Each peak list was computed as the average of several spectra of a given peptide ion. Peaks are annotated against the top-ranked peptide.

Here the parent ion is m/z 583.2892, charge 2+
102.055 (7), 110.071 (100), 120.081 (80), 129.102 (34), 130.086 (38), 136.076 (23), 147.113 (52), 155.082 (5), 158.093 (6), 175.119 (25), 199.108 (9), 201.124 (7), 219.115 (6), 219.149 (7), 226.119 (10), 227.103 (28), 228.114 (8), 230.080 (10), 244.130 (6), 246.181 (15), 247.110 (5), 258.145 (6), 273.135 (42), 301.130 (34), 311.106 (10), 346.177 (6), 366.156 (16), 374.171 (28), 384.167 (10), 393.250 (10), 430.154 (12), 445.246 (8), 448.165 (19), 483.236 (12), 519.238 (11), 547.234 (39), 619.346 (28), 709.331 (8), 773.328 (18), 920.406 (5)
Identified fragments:
147.113  y1
246.181  y2
393.250  y3
619.346  y5
301.130  b2
448.165  b3
547.234  b4
773.328  b6
920.406  b7
129.102  y1-H2O
130.086  y1-NH3
384.167  b3-CH4SO
430.154  b3-H2O
483.236  b4-CH4SO
709.331  b6-CH4SO
273.135  a2
519.238  a4
199.108  PE-CO internal
219.115  M(+15.99)V-CO internal
227.103  PE internal
247.110  M(+15.99)V internal
311.106  YM(+15.99) internal
374.171  PEF internal
102.055  E immonium
110.071  H immonium
120.081  F immonium
136.076  Y immonium
Leading candidate: HYM(+15.99)VPEFVK
Probability: 0.99
Modifications: oxidation on M3
Chemical formula: C55H80N12O14S
Share of listed intensity explained: 85%
Protein's organism: Escherichia coli
Order taken from the database: H1-Y2, P5-E6

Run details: The sample analysed here came from Escherichia coli. Fragmentation | HCD.